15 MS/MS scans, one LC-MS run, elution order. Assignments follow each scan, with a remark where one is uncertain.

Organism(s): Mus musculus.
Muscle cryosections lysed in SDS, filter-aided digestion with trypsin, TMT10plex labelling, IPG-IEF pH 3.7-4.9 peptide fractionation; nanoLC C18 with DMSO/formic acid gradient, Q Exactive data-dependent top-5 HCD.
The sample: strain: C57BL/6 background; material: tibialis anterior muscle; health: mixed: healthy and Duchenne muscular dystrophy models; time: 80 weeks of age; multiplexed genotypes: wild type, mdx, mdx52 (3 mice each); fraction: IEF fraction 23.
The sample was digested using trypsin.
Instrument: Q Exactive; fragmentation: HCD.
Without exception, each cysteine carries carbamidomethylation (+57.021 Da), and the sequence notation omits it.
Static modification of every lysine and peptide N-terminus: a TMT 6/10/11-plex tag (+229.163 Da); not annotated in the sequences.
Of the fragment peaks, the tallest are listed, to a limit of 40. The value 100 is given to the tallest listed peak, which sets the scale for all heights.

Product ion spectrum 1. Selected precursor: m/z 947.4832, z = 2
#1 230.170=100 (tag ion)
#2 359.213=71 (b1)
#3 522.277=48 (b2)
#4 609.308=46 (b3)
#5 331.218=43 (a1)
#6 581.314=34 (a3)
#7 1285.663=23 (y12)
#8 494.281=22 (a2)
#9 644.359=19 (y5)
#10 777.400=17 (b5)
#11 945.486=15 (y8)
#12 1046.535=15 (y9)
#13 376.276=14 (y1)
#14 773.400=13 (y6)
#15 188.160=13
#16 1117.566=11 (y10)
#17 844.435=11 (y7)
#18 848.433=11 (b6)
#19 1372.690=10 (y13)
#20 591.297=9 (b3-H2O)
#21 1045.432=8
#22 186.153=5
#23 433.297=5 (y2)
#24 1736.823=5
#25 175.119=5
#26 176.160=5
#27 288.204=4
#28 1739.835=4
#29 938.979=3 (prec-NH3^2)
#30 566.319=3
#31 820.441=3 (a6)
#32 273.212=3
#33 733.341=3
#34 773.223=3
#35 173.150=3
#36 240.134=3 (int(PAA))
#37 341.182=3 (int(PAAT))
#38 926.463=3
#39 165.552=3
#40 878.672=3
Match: EYSPAATTAEN[Ammonia-loss]GGGK
Confidence in the match: 70%
Runners-up: none in contention

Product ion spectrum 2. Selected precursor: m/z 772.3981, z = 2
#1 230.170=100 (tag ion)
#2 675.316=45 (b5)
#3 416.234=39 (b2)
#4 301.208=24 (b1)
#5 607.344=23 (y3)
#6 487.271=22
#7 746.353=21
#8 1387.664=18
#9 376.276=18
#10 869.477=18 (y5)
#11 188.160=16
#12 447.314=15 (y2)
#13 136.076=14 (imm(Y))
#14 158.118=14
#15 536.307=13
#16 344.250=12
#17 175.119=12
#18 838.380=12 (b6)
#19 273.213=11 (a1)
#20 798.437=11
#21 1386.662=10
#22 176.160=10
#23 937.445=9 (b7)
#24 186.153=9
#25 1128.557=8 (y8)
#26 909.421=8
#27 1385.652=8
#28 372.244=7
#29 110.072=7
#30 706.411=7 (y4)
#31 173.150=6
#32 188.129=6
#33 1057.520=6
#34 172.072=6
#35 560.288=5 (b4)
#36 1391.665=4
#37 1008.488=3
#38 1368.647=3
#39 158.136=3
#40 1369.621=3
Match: ADSGDYVCKA
Confidence in the match: 99%
Runners-up: none in contention
PTMs: only the fixed ones
Formula: C60[13C]8H108N14[15N]2O22S
Mass error: +4.1 ppm
Matched intensity: 56%
Protein match: Titin (Ttn, A2ASS6)
Location: 9299-9308

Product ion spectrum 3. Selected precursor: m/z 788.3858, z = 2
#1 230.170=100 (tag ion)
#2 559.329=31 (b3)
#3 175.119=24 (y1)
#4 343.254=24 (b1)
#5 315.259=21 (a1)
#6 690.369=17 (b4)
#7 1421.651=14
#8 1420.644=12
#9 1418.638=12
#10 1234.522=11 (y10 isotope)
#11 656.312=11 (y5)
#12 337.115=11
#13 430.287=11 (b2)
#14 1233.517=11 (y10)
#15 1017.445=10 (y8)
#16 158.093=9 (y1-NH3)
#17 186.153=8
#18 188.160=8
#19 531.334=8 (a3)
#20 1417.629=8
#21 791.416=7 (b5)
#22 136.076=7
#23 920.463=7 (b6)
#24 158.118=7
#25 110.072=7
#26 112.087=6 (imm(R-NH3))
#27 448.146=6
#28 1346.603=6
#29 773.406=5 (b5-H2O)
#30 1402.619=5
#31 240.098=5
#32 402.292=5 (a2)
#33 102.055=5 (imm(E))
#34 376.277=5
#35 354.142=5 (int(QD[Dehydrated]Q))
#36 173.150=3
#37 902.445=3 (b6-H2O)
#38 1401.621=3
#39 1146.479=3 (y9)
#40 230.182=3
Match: LSEMTEQD[Dehydrated]QQR
Confidence in the match: 85%
Runners-up: none in contention
PTMs: dehydration on D8
Formula: C61[13C]4H107N18[15N]O24S
Mass error: +0.6 ppm
Matched intensity: 72%
Protein match: Creatine kinase S-type, mitochondrial (Ckmt2, Q6P8J7)
Location: 210-220

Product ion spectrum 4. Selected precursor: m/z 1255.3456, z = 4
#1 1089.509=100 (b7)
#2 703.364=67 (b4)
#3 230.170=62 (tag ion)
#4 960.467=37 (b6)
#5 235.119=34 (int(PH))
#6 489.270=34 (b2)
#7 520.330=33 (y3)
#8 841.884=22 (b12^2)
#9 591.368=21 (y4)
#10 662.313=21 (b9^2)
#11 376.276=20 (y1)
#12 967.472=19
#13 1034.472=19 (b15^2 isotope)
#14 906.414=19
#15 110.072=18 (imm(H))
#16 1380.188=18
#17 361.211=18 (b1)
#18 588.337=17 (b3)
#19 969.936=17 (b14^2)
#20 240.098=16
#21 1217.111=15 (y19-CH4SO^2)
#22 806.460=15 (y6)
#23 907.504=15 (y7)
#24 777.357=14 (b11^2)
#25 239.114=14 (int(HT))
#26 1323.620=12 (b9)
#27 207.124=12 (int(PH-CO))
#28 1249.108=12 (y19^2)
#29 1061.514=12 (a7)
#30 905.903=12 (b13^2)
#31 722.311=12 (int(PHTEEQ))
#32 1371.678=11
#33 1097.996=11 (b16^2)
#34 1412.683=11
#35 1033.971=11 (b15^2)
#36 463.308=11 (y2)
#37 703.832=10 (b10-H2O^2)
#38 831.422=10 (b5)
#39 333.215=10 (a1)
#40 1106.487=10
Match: MQVDQEEPHTEEQQQQPQTPAENKAESEEM[Oxidation]ETSQAGSK picked at isotope +1
Confidence in the match: 75%
Runners-up: MQVDQEEPHTEEQQQQPQTP[Oxidation]AENKAESEEMETSQAGSK picked at isotope +1, 10%; MQVDQEEPHTEEQQQQPQ[Deamidated]TPAENKAESEEM[Oxidation]ETSQAGSK, 5%
Protein match: Heat shock 70 kDa protein 4 (Hspa4, Q61316)
Location: 522-559

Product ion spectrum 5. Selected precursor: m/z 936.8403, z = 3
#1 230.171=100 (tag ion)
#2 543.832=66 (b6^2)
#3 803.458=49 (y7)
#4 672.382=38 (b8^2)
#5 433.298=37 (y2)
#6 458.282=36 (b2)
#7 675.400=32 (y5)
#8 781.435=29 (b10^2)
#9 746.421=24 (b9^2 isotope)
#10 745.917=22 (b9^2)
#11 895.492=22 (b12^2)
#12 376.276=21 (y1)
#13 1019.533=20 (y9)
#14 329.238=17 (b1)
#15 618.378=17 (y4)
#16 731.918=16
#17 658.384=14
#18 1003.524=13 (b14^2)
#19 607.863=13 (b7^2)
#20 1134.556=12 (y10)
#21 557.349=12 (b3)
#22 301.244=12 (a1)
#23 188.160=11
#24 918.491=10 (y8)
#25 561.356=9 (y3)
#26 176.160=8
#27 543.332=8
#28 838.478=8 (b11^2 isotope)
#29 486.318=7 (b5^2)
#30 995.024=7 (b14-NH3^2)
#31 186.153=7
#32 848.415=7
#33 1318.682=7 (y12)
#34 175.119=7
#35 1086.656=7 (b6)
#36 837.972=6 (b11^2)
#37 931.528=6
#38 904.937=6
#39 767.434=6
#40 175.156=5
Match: VEVGKDQEFAIDTN[Deamidated]GAGGQGK
Confidence in the match: 99%
Runners-up: none in contention
PTMs: deamidation on N14
Formula: C113[13C]12H201N28[15N]3O41
Mass error: +2.9 ppm
Matched intensity: 87%
Protein match: Filamin-B (Flnb, Q80X90)
Location: 956-976

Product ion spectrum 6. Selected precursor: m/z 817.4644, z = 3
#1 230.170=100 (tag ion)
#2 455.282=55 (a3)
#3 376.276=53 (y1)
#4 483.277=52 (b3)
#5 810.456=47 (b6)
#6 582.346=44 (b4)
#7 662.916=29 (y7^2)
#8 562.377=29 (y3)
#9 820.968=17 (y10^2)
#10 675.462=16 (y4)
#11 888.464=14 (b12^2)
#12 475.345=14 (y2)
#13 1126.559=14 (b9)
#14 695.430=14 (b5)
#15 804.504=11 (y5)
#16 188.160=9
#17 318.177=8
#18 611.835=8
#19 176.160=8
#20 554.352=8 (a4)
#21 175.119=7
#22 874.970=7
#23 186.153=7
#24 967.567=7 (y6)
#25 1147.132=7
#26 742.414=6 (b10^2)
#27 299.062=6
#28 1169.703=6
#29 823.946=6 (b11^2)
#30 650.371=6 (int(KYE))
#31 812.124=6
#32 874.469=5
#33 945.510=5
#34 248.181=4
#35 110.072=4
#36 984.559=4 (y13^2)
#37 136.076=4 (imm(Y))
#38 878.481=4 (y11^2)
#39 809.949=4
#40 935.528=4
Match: N[Ammonia-loss]GVVLDSNDKYEISVK
Confidence in the match: 70%
Runners-up: none in contention

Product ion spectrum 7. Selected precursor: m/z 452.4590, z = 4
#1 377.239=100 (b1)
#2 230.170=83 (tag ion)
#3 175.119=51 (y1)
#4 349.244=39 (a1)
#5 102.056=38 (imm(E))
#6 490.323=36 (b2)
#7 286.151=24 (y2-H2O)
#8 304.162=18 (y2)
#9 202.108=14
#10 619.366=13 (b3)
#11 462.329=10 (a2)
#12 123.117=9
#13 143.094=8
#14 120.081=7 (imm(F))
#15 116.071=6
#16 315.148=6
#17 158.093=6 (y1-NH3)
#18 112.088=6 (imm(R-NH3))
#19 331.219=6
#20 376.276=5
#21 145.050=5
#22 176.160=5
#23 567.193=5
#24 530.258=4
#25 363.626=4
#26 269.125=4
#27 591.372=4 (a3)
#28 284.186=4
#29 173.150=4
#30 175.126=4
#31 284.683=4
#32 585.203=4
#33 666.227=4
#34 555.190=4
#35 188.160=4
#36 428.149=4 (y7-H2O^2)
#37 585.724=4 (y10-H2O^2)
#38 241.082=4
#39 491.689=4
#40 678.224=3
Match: FLEESVSMSPEER, carrying a calcium ion in place of two protons (+37.947 Da) at an undetermined site
Confidence in the match: 35%
Runners-up: none in contention

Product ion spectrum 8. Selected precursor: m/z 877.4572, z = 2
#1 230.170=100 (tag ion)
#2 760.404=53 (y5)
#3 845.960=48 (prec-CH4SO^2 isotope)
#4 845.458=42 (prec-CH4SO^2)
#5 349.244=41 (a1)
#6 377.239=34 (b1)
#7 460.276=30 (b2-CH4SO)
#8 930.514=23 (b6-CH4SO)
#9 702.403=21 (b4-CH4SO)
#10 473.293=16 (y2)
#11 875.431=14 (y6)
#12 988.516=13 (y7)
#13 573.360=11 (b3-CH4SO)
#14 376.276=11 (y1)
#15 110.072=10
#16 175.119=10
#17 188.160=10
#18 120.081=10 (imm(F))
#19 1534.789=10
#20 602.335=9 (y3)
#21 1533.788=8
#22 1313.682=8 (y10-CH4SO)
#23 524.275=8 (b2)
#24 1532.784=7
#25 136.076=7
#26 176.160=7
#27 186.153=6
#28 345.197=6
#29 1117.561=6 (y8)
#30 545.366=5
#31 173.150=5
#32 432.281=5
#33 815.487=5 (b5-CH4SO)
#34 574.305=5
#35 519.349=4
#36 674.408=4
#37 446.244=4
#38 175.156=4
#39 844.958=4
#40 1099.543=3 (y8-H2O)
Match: FM[Oxidation]IELDGTEN[Ammonia-loss]K
Confidence in the match: 75%
Runners-up: none in contention

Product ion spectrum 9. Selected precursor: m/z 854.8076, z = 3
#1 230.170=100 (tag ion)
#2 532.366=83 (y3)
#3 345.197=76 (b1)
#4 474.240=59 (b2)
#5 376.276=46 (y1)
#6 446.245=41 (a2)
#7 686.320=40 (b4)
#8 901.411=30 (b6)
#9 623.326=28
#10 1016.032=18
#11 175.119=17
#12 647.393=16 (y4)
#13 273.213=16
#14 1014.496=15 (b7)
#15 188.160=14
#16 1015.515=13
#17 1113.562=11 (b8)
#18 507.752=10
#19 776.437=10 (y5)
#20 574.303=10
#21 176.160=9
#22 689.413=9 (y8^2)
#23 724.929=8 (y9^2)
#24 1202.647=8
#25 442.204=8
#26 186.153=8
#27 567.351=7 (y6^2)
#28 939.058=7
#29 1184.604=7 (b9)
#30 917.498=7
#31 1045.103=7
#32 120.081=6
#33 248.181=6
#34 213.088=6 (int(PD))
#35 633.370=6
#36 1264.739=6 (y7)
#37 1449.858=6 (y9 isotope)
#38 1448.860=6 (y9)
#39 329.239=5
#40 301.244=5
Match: DEPDTNLVALMKEDGVK picked at isotope +1
Confidence in the match: 99%
Runners-up: none in contention
PTMs: only the fixed ones
Formula: C103[13C]12H192N23[15N]3O36S
Matched intensity: 74%
Protein match: Activator of 90 kDa heat shock protein ATPase homolog 1 (Ahsa1, Q8BK64)
Location: 126-142

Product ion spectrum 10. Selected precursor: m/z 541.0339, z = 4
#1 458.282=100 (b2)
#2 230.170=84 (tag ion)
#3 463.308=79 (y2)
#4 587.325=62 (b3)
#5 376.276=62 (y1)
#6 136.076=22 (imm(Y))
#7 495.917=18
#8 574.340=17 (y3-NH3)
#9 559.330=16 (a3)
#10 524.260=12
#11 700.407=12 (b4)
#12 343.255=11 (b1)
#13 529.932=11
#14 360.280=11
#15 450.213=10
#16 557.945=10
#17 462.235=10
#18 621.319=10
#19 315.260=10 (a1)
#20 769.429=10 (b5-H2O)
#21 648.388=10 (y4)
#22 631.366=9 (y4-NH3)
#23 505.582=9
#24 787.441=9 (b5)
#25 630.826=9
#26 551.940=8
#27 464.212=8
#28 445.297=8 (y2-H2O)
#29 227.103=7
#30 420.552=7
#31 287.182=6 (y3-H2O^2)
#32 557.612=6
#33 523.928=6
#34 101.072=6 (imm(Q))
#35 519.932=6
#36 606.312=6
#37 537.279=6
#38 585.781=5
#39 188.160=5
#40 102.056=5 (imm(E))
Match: IDELSLYSVPEGQSK, carrying a calcium ion in place of two protons (+37.947 Da) at an undetermined site
Confidence in the match: 90%
Runners-up: none in contention
Protein match: MICOS complex subunit Mic26 (Apoo, Q9DCZ4)
Location: 37-51

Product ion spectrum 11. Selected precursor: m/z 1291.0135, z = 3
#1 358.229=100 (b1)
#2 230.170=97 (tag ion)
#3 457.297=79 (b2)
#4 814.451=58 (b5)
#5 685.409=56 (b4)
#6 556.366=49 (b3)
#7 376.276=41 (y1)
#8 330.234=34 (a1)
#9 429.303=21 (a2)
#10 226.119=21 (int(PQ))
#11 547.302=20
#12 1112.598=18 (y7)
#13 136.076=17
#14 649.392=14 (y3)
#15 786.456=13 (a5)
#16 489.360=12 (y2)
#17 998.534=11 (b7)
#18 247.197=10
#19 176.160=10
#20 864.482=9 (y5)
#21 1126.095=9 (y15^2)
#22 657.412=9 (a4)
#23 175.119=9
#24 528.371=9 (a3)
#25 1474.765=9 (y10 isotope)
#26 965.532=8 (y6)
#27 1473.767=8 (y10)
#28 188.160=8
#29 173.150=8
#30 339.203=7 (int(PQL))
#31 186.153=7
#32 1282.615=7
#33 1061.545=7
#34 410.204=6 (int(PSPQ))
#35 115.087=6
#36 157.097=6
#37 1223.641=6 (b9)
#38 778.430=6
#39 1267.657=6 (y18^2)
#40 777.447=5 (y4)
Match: QVVEEPSPQLPADKFSADFVDFTSQCLK picked at isotope +1
Confidence in the match: 99%
Runners-up: none in contention
PTMs: only the fixed ones
Formula: C166[13C]12H276N37[15N]3O53S
Matched intensity: 86%
Protein match: Dual specificity mitogen-activated protein kinase kinase 6 (Map2k6, P70236)
Location: 269-296

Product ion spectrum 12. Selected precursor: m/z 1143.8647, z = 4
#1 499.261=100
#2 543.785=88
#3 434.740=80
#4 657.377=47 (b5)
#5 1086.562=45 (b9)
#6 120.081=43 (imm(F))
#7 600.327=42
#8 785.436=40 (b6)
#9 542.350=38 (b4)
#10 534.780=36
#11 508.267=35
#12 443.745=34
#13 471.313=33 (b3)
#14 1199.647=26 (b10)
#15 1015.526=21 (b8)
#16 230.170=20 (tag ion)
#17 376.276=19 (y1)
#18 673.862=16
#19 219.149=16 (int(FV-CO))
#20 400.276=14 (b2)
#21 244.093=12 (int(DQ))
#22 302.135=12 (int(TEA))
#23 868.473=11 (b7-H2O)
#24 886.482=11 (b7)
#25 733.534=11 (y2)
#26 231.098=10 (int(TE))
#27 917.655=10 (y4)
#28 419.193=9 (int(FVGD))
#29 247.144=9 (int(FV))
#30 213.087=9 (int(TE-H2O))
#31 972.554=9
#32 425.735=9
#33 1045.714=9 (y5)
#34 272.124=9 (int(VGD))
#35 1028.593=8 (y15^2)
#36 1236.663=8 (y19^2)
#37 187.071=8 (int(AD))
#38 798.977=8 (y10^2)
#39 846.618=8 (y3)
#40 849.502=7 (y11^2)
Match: GLAADQTEALFVGDAILSVN[Deamidated]GEDLSSATHDEAVQALKK
Confidence in the match: 85%
Runners-up: GLAADQTEALFVGDAILSVNGEDLSSATHDEAVQALKK picked at isotope +1, 5%
The 1 Da shift has two readings: isotope or deamidation.
PTMs: deamidation on N20
Formula: C191[13C]12H330N47[15N]3O68
Mass error: +1.8 ppm
Matched intensity: 54%
Protein match: Alpha-1-syntrophin (Snta1, Q61234)
Location: 114-151

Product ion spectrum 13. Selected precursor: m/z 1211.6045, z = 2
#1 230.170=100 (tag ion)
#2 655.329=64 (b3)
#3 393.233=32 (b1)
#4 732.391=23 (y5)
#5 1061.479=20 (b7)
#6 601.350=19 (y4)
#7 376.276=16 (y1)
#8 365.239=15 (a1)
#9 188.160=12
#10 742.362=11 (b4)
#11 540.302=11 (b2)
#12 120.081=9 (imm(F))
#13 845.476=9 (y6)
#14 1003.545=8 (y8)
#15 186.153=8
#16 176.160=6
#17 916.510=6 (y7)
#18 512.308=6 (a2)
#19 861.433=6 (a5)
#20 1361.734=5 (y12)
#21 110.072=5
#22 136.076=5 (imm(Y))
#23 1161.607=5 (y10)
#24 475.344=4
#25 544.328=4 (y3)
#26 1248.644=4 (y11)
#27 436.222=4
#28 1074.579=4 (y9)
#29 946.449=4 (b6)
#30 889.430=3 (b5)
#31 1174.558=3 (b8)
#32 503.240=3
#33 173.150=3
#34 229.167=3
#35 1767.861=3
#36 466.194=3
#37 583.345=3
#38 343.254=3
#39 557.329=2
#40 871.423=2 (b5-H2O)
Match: YFDSFGDLSSASAIMGN[Ammonia-loss]AK
Confidence in the match: 75%
Runners-up: none in contention

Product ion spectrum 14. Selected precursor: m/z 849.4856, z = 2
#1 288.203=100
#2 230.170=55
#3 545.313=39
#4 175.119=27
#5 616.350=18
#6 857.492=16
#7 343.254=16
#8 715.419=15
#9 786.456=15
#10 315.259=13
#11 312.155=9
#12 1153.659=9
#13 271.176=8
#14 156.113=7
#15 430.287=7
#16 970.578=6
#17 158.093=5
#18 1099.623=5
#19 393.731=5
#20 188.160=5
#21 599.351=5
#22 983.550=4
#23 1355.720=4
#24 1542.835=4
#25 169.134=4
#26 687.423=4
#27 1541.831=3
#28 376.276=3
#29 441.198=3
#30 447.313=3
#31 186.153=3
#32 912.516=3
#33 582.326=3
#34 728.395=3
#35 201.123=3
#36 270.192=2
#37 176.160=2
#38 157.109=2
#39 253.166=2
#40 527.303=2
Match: none found

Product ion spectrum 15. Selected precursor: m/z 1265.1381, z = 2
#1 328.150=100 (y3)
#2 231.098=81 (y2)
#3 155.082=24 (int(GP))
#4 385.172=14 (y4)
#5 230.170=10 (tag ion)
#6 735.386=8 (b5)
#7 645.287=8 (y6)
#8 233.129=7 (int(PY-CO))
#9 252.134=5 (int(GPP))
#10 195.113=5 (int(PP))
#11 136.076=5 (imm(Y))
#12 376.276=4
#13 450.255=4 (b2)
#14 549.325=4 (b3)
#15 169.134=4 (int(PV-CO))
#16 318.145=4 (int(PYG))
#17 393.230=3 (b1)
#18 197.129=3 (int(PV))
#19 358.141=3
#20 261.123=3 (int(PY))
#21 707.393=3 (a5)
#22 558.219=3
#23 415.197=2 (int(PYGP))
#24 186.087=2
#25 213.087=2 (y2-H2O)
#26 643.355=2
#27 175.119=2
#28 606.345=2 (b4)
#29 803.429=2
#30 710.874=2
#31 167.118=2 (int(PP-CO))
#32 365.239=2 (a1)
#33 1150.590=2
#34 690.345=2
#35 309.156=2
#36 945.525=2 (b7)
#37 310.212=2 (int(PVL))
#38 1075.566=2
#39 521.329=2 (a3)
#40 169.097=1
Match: YGVGEPLESEPVLAVDPYGPPD
Confidence in the match: 90%
Runners-up: none in contention
PTMs: only the fixed ones
Formula: C113[13C]4H174N23[15N]O38
Mass error: +3.6 ppm
Matched intensity: 92%
Protein match: Titin (Ttn, A2ASS6)
Location: 23424-23445